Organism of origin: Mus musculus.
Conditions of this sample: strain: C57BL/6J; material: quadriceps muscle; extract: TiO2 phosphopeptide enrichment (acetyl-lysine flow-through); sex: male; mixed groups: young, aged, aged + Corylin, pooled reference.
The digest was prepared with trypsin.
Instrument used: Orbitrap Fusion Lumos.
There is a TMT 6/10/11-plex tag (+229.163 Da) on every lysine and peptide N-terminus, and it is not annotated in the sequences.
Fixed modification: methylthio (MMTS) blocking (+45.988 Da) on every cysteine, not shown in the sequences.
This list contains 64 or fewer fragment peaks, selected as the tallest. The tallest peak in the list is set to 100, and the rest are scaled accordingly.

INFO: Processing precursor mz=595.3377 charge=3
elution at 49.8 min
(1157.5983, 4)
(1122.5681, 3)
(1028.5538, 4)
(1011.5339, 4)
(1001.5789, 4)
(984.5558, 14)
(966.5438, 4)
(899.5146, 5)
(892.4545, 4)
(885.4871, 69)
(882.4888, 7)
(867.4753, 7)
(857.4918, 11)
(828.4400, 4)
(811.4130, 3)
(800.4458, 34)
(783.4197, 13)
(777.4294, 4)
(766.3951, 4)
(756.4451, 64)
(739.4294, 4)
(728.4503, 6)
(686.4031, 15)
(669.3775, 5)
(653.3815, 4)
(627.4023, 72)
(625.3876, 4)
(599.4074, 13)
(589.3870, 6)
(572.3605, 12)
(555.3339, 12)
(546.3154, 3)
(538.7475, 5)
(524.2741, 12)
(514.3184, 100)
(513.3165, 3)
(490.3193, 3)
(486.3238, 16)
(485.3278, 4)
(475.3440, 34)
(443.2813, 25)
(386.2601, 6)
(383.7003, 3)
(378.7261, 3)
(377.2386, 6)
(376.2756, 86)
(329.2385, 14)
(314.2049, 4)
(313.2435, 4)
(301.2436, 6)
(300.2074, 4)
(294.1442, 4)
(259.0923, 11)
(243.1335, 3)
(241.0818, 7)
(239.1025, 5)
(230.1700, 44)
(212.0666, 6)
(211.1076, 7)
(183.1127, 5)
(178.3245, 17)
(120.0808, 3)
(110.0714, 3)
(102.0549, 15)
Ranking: {"VNAIEEVNN(-nh3)NVK": 0.50, "VNAIEEVNNN(-nh3)VK": 0.25}
The doubt is over which residue is modified.
Identified fragments, taking the likeliest candidate:
* 376.2756 = y1
* 475.3440 = y2
* 589.3870 = y3
* 686.4031 = y4
* 800.4458 = y5
* 899.5146 = y6
* 1028.5538 = y7
* 1157.5983 = y8
* 329.2385 = b1
* 443.2813 = b2
* 514.3184 = b3
* 627.4023 = b4
* 756.4451 = b5
* 885.4871 = b6
* 984.5558 = b7
* 572.3605 = y3-NH3
* 669.3775 = y4-NH3
* 783.4197 = y5-NH3
* 882.4888 = y6-NH3
* 1011.5339 = y7-NH3
* 867.4753 = b6-H2O
* 966.5438 = b7-H2O
* 301.2436 = a1
* 486.3238 = a3
* 599.4074 = a4
* 728.4503 = a5
* 857.4918 = a6
* 212.0666 = internal NN(-nh3)
* 241.0818 = internal EE-H2O
* 243.1335 = internal IE
* 259.0923 = internal EE
* 102.0549 = immonium E
* 230.1700 = tag ion